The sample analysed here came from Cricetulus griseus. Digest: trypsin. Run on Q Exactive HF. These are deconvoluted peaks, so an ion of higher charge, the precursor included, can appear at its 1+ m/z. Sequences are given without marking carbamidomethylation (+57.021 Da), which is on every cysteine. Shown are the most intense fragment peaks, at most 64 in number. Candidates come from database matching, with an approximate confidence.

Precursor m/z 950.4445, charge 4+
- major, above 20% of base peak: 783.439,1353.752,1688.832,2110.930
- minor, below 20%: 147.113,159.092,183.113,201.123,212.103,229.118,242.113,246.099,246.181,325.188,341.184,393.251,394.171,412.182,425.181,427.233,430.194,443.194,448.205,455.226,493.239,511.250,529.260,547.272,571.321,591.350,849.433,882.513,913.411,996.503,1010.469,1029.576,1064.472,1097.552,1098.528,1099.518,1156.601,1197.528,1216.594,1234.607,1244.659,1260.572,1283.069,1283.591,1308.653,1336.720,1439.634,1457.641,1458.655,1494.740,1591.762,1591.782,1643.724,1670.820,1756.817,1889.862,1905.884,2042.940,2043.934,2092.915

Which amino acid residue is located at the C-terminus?
The residue is lysine (K).

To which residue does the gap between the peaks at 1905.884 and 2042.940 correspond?
Peak-to-peak difference 137.056; matches histidine (H), residue mass 137.059.

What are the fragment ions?
- y1 +K, 147.113
- y2 +V, 246.181
- y3 +F, 393.251
- y5 +PT, 591.350
- y7 +EE, 849.433
- y8 +F, 996.503
- y9 +T, 1097.552
- y10 +H, 1234.607
- y12 +PY, 1494.740
- y13 +P, 1591.782
- y14 +P, 1688.832
- y16 +GC, 1905.884
- y17 +H, 2042.940
- b2 +EV, 229.118
- b8, 913.411
- b14, 1643.724
- b15 +L, 1756.817
- b18 +HGC, 2110.930
- b22²⁺, 1283.069
- y10-H2O, 1216.594
- y14-H2O, 1670.820
- b4-H2O, 443.194
- b8-H2O²⁺, 448.205
- b11-H2O, 1197.528
- b13-H2O, 1439.634
- b18-H2O, 2092.915
- a2, 201.123
- internal-PPPY, 455.226
- imm(W), 159.092
- y17 isotope, 2043.934

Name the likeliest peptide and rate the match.
EVMTVDHTSTNLEWLHGCPPPYHTFEEPTFVK
Est. probability: 0.99
Other contenders: n/a

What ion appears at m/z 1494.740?
The identity of the m/z 1494.740 peak is y12: the last 12 residues (PYHTFEEPTFVK), charge 1+.

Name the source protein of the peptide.
Cytochrome c oxidase subunit 1 (COX1, Q27PQ3), residues 481 to 512.

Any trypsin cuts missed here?
No, none.